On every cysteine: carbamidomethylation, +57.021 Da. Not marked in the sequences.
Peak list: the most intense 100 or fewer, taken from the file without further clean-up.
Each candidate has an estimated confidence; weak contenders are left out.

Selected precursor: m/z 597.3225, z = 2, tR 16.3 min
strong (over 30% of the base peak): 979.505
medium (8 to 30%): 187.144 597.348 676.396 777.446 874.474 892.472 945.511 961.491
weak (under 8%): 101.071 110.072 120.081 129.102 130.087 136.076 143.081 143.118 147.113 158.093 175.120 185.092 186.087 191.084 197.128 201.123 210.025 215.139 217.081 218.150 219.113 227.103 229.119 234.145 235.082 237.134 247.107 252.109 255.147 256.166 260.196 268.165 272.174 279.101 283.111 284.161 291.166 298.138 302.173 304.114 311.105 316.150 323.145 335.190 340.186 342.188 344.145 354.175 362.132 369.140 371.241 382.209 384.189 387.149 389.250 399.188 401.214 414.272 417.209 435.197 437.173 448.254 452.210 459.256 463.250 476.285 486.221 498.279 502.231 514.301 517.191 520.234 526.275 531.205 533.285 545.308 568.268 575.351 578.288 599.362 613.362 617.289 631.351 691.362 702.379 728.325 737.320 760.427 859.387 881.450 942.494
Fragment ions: y1+ (175.120), y3+ (389.250), y4+ (476.285), y5+ (575.351), y6+ (676.396), y7+ (777.446), y8+ (892.472), y9+ (979.505), b2+ (215.139), b3+ (302.173), y1-NH3+ (158.093), y3-H2O+ (371.241), y4-NH3+ (459.256), y7-NH3+ (760.427), y9-H2O+ (961.491), b2-H2O+ (197.128), b3-H2O+ (284.161), b4-H2O+ (399.188), a2+ (187.144), int(LS) (201.123), int(DT) (217.081), int(LSD-H2O) (298.138), int(SDT) (304.114), int(LSD) (316.150)
Putative peptide: TLSDTTVSTLR 99%
Modified residues: none
Elemental formula: C49H88N14O20
Calculated mass: 1192.6299 Da
Precursor error: +0.4 ppm
Share of listed intensity explained: 60%
Protein: Uncharacterized protein (PPAR00522_LOCUS13289, A0A7S0YIE0)
Position in protein: 98-108
Measured neutral mass: 1192.630 Da
Order taken from the database: T1-L2, T9-L10

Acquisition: The sample material stems from Polytomella sp. SAG 198.80. Experimental condition: strain: SAG 198.80; material: cells; medium: HBP medium with butyrate (1 gC/L); time: exponential growth phase. For digestion, trypsin was used. Recorded on Q Exactive HF.